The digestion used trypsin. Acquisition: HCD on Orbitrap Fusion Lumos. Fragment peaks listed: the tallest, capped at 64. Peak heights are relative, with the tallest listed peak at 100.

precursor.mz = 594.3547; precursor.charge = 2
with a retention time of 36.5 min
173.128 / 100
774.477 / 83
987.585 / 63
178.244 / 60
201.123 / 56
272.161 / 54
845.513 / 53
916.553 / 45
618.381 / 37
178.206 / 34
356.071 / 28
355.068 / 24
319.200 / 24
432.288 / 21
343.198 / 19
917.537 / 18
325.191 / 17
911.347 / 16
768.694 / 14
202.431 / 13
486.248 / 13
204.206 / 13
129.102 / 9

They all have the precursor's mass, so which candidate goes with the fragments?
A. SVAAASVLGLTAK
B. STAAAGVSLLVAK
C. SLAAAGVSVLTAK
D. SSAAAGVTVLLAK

Answer: C
Matched ions (b and y): 2 for A, 0 for B, 10 for C and 0 for D.

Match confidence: confident
Assignments:
* 173.128 = a(2)
* 774.477 = y(8)
* 987.585 = y(11)
* 201.123 = b(2)
* 272.161 = b(3)
* 845.513 = y(9)
* 916.553 = y(10)
* 618.381 = y(6)
* 319.200 = y(3)
* 432.288 = y(4)
* 343.198 = b(4)
* 325.191 = b(4)-H2O
* 129.102 = y(1)-H2O